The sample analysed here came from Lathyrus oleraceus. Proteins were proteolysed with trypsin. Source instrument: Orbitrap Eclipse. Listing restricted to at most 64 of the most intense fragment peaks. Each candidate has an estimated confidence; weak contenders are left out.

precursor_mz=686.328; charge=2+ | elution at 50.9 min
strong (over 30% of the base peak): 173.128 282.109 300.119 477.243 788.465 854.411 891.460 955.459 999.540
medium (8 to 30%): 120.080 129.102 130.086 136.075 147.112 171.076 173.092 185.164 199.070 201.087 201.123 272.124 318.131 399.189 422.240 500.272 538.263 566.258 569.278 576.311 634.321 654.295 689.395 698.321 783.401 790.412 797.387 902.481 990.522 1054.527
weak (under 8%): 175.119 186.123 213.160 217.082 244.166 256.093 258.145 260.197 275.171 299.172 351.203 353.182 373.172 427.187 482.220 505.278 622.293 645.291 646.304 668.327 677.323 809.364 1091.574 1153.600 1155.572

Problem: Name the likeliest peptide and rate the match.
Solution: N[+0.9840]TTVTGVEM[+15.9949]FQK, 0.98

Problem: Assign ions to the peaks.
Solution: 147.112 [y1], 275.171 [y2], 422.240 [y3], 569.278 [y4], 698.321 [y5], 797.387 [y6], 854.411 [y7], 955.459 [y8], 1054.527 [y9], 1155.572 [y10], 217.082 [b2], 318.131 [b3], 129.102 [y1-H2O], 130.086 [y1-NH3], 258.145 [y2-NH3], 505.278 [y4-CH4SO], 634.321 [y5-CH4SO], 790.412 [y7-CH4SO], 891.460 [y8-CH4SO], 990.522 [y9-CH4SO], 1091.574 [y10-CH4SO], 199.070 [b2-H2O], 300.119 [b3-H2O], 399.189 [b4-H2O], 677.323 [parent-H2O^2], 120.080 [Imm-F]

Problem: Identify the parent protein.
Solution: Elongation factor Tu, chloroplastic (tufA, O24310, Pisum sativum), residues 342 to 353 (other genes whose proteins hold it: 1).

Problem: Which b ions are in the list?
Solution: b2 and b3.

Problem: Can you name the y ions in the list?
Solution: y1, y2, y3, y4, y5, y6, y7, y8, y9 and y10.